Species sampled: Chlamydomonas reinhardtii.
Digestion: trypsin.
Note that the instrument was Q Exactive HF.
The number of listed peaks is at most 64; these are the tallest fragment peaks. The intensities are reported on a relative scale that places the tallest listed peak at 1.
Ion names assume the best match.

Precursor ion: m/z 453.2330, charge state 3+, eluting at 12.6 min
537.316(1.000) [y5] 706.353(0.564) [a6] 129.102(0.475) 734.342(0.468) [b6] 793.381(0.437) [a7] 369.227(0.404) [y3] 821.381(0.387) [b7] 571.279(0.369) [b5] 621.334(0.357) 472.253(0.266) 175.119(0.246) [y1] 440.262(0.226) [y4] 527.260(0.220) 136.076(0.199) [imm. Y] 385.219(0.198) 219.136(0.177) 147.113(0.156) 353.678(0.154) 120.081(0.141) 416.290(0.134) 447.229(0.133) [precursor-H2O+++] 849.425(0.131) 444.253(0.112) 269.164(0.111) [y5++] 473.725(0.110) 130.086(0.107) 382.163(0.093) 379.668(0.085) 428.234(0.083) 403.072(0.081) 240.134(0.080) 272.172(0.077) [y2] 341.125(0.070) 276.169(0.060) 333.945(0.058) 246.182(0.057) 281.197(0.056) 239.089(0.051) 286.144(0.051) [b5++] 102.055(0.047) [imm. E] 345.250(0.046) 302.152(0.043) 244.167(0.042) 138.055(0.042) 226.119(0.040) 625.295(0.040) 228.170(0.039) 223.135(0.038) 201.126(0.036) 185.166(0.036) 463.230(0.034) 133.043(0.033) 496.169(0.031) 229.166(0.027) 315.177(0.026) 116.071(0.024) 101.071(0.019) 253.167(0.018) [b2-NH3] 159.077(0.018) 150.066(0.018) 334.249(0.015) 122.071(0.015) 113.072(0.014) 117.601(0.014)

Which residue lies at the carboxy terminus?
R, arginine.

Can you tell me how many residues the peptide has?
12 residues.

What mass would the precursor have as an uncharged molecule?
Neutral mass: 1356.677 Da; formula: (m/z − 1.00728) × 3.

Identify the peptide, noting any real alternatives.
{"LREDGYSPAPPR": "secure"}